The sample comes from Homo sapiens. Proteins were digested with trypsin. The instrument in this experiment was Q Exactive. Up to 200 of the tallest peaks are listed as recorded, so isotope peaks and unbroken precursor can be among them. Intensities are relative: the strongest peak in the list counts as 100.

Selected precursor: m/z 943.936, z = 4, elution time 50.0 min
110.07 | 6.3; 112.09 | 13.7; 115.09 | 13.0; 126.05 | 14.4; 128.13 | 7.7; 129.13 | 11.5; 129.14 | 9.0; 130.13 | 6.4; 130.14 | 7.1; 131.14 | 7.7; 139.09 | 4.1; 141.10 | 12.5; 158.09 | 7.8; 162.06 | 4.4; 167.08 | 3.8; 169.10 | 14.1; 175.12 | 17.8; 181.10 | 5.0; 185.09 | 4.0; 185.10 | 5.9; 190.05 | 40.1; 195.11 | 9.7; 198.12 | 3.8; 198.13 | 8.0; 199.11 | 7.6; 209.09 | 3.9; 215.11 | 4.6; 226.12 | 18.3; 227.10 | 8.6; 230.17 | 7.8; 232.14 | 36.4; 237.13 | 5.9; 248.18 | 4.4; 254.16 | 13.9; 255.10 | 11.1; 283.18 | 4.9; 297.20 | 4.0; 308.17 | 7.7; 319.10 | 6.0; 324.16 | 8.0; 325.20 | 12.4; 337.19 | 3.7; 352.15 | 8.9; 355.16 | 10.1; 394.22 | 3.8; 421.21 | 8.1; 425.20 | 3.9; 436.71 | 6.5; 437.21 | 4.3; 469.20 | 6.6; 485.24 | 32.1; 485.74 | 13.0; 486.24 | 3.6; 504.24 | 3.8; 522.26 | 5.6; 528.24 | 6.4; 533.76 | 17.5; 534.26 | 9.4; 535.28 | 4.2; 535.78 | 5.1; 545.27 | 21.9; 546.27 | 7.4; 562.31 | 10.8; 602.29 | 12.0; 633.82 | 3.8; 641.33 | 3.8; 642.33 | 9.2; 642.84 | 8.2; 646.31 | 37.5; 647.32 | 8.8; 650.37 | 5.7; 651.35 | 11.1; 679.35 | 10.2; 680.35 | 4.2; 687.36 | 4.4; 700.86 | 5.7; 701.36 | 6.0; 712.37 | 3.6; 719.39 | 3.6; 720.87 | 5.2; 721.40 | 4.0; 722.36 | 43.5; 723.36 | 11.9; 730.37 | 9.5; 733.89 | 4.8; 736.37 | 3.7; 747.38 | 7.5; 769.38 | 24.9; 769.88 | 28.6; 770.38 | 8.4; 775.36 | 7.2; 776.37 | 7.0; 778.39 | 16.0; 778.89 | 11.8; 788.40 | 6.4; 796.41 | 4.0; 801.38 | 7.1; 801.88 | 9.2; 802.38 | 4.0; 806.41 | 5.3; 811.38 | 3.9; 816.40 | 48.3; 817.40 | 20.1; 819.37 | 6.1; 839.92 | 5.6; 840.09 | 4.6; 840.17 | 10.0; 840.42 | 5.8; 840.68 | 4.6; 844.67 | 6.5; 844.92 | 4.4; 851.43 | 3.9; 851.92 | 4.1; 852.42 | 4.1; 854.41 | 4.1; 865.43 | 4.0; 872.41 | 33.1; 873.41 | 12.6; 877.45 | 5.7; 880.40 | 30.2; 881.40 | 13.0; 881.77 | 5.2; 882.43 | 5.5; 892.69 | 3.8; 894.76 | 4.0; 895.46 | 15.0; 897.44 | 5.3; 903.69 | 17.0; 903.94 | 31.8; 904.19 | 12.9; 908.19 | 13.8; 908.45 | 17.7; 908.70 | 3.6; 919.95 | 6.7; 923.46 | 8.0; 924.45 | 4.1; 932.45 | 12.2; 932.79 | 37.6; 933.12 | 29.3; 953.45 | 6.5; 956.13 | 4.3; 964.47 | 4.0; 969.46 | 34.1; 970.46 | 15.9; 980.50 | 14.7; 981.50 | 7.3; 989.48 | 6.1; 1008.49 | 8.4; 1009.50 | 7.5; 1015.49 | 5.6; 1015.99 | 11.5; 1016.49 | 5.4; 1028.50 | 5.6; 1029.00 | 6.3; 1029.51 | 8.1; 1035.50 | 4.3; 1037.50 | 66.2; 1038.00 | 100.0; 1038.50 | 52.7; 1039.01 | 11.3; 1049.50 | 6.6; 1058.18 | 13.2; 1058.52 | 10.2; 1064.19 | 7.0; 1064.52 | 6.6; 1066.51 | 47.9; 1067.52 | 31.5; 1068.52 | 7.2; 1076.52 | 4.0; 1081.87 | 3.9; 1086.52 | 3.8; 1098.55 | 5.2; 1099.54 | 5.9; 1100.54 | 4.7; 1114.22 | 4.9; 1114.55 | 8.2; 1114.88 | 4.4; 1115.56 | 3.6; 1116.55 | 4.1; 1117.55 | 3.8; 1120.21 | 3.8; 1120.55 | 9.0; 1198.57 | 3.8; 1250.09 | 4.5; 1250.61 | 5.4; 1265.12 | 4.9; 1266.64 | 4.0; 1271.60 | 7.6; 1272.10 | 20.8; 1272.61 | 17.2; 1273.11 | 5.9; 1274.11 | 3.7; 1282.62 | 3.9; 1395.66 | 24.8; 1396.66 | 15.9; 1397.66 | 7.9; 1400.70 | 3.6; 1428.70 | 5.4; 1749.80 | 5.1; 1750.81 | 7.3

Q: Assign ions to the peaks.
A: 175.12 y1, 232.14 y2, 181.10 y3++, 545.27 y5, 646.31 y6, 775.36 y7, 872.41 y8, 436.71 y8++, 969.46 y9, 485.24 y9++, 1066.51 y10, 533.76 y10++, 1395.66 y13, 1749.80 y16, 1037.50 y19++, 1271.60 y23++, 932.45 y25+++, 190.05 b1, 319.10 b2, 811.38 b7, 158.09 y1-NH3, 215.11 y2-NH3, 528.24 y5-NH3, 1049.50 y10-NH3, 1028.50 y19-H2O++, 255.10 b2-CH4SO, 352.15 b3-CH4SO, 747.38 b7-CH4SO, 880.40 b8-H3PO4, 801.38 b14-H3PO4++, 1750.81 b32-H3PO4++, 162.06 a1, 324.16 int PPE, 325.20 int PAR, 337.19 int PAPA, 355.16 int PQE, 421.21 int PPPE, 425.20 int PPET, 469.20 int PQQD, 522.26 int PPPET, 679.35 int PARPQE, 722.36 int PRPQQD, 112.09 Imm-R-NH3, 128.13 tag reporter, 129.13 tag reporter, 129.14 tag reporter, 130.13 tag reporter, 130.14 tag reporter, 131.14 tag reporter, 437.21 y8++ iso1, 485.74 y9++ iso1, 486.24 y9++ iso2, 534.26 y10++ iso1, 546.27 y5 iso1, 647.32 y6 iso1, 680.35 int PARPQE iso1, 723.36 int PRPQQD iso1, 776.37 y7 iso1, 801.88 b14-H3PO4++ iso1, 802.38 b14-H3PO4++ iso2, 873.41 y8 iso1, 881.40 b8-H3PO4 iso1, 932.79 y25+++ iso1, 933.12 y25+++ iso2, 970.46 y9 iso1, 1029.00 y19-H2O++ iso1, 1029.51 y19-H2O++ iso2, 1038.00 y19++ iso1, 1038.50 y19++ iso2, 1039.01 y19++ iso3, 1067.52 y10 iso1, 1068.52 y10 iso2, 1272.10 y23++ iso1, 1272.61 y23++ iso2, 1273.11 y23++ iso3, 1396.66 y13 iso1, 1397.66 y13 iso2

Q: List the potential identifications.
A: [+42.0106]-M[+15.9949]EPAPARS[+79.9663]PRPQQDPARPQEPTMPPPETPSEGR
Chance of being right: 0.99
Could also be: none close

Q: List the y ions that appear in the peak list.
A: y1, y2, y3, y5, y6, y7, y8, y9, y10, y13, y16, y19, y23 and y25.

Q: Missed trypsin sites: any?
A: The count is 1, after R7.